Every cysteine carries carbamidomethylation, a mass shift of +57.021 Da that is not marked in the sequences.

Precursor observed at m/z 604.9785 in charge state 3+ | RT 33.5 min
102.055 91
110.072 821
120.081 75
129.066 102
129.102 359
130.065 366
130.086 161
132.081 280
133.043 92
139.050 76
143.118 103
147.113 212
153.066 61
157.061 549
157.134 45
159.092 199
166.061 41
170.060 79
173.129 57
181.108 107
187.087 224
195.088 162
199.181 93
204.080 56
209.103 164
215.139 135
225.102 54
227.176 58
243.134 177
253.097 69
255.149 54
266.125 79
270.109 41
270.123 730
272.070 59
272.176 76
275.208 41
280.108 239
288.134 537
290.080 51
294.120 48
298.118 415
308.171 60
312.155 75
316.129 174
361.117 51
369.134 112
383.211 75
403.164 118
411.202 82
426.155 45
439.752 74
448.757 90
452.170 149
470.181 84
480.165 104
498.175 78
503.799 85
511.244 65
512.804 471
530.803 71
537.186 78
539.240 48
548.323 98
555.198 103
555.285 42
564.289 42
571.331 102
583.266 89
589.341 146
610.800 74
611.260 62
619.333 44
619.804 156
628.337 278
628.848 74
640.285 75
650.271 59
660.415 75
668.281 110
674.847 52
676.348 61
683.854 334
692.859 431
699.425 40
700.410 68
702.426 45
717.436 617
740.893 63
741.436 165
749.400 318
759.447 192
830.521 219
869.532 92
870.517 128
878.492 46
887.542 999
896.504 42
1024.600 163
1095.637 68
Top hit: EWIECAHGIGGTRAKK
Match confidence: 99%
Lower-ranked matches: none
Molecular formula: C78H125N25O23S | Precursor mass error: +2.0 ppm | Explained intensity: 60% | Bond coverage: 11 of 15 | Organism: Mus musculus | Neutral mass: 1811.914 Da | Residues the ladder does not order: E1-W2, G11-A14
Peak assignments: a1 (102.055); Imm-H (110.072); y1-H2O (129.102); y1-NH3 (130.086); Imm-C(cam) (133.043); y1 (147.113); Imm-W (159.092); int(AH-CO) (181.108); int(HG) (195.088); int(AH) (209.103); int(IE-CO) (215.139); int(IE) (243.134); int(AHG) (266.125); int(EC-H2O) (272.070); y2 (275.208); a2 (288.134); int(EC) (290.080); b2-H2O (298.118); int(HGI) (308.171); b2 (316.129); int(ECA) (361.117); int(CAH) (369.134); int(IEC) (403.164); b3-H2O (411.202); int(CAHG) (426.155); int(ECAH) (498.175); y10-H2O++ (503.799); y10++ (512.804); y11++ (548.323); y12-H2O++ (619.333); y12++ (628.337); y6 (660.415); y13-H2O++ (683.854); y13++ (692.859); y7-H2O (699.425); y7-NH3 (700.410); y7 (717.436); y14-NH3++ (740.893); y14++ (749.400); y8 (830.521); y9-H2O (869.532); y9-NH3 (870.517); y9 (887.542); y10 (1024.600); y11 (1095.637)

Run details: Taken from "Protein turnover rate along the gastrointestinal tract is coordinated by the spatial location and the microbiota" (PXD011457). Sample: Mus musculus. The proteins had been digested by trypsin. Method used for fragmentation: HCD.